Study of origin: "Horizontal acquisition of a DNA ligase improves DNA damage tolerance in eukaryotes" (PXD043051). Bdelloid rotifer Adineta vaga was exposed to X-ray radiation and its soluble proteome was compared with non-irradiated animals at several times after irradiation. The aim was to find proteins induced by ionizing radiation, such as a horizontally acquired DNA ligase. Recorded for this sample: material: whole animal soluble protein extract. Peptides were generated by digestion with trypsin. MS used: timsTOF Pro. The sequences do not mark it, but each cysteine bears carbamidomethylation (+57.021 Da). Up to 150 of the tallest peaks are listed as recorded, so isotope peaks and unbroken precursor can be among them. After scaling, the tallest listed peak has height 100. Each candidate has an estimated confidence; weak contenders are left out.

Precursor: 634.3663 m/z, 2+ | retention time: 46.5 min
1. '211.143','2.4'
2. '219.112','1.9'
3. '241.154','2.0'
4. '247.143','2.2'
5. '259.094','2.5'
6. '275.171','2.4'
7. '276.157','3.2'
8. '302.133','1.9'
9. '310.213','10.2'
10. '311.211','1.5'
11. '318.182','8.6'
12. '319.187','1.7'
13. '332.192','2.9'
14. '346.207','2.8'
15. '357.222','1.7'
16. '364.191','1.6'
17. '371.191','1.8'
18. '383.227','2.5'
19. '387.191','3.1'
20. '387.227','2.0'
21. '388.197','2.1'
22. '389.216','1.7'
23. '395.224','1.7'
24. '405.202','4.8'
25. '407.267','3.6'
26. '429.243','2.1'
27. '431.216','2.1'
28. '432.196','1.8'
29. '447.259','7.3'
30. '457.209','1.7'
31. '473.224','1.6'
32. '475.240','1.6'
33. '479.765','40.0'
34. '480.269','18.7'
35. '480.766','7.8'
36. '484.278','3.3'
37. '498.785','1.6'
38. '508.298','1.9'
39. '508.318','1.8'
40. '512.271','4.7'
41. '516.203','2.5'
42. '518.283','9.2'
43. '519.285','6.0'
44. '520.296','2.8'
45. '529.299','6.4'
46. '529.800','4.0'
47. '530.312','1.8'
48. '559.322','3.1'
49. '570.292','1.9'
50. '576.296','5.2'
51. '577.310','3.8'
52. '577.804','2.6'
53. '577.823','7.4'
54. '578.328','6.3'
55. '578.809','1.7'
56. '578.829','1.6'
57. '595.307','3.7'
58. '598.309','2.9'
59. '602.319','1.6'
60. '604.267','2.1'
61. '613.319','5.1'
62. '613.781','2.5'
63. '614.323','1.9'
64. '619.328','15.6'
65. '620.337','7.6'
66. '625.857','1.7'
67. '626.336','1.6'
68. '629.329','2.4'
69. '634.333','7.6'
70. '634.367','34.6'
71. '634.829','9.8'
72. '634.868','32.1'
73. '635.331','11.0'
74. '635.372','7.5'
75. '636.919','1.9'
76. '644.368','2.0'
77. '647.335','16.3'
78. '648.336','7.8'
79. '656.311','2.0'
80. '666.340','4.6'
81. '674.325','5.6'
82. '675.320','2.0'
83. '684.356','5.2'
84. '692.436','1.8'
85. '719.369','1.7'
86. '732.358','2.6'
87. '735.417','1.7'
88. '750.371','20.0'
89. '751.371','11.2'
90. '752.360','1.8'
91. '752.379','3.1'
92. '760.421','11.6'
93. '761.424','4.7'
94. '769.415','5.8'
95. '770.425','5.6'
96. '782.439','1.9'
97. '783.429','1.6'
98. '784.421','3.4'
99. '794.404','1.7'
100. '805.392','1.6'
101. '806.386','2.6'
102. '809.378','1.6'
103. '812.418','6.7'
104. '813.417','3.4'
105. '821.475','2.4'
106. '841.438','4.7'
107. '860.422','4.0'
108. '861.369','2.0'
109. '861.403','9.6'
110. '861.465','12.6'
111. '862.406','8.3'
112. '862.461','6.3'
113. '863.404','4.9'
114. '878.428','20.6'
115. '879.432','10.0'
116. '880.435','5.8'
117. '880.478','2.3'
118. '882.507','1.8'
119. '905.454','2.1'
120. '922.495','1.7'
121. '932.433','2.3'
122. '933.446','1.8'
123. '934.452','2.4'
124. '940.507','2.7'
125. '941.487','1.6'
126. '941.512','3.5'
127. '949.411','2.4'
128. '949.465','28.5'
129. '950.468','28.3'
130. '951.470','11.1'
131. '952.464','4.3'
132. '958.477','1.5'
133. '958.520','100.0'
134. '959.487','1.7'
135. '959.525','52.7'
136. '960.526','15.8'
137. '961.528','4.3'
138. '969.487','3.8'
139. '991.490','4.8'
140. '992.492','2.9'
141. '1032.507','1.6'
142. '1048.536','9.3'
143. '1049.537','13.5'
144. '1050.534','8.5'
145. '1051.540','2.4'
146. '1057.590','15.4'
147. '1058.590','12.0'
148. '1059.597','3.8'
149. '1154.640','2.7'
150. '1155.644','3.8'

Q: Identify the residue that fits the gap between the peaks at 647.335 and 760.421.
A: Gap: 113.086 | Match: leucine or isoleucine (L/I) | Residue mass: 113.084

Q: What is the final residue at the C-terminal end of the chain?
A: K (lysine).

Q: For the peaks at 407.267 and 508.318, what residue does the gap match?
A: The peaks are 101.051 apart, matching threonine (T) with residue mass 101.048.

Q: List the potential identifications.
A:
  LPVPTLAETAQK	99%

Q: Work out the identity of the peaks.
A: b2 211.143, y2 275.171, AET internal 302.133, b3 310.213, y3 346.207, PTLA internal 383.227, b4 407.267, y4-H2O 429.243, y4 447.259, y9^2+ 479.765, y9^2+ isotope 480.269, y9^2+ 2nd isotope 480.766, b5 508.318, PTLAE internal 512.271, y10-H2O^2+ 520.296, y10^2+ 529.299, y10^2+ isotope 529.800, y5 576.296, y11^2+ 577.823, y11^2+ isotope 578.328, y11^2+ 2nd isotope 578.829, PTLAET internal 613.319, PTLAET internal isotope 614.323, prec-NH3^2+ 625.857, y6-H2O 629.329, prec^2+ 634.367, prec^2+ isotope 634.868, prec^2+ 2nd isotope 635.372, y6 647.335, y6 isotope 648.336, b7 692.436, y7 760.421, y7 isotope 761.424, b8 821.475, y8 861.465, y8 isotope 862.461, y9-H2O 940.507, y9-NH3 941.487, y9 958.520, y9 isotope 959.525, y9 2nd isotope 960.526, y9 3rd isotope 961.528, y10 1057.590, y10 isotope 1058.590, y10 2nd isotope 1059.597, y11 1154.640, y11 isotope 1155.644

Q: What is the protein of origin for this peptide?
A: Choline/carnitine acyltransferase domain-containing protein (EDS130_LOCUS11981, A0A814CJB3, Adineta ricciae), residues 64 to 75.